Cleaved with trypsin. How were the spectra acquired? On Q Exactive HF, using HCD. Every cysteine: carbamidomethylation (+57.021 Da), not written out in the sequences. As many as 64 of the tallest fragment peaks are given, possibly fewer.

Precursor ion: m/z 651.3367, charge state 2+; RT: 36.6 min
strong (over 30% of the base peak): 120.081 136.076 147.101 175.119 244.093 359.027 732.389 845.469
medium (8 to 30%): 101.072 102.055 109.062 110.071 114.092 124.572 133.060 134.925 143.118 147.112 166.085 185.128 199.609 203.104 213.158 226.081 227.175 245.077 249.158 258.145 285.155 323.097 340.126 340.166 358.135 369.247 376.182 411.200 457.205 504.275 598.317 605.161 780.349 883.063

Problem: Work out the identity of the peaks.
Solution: 102.055 [a1] | 175.119 [y1] | 226.081 [b2-H2O] | 244.093 [b2] | 340.126 [b3-H2O] | 358.135 [b3] | 457.205 [b4] | 504.275 [y4] | 732.389 [y6] | 845.469 [y7]

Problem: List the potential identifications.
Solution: ENNVIIDISER
Confidence in the match: 0.98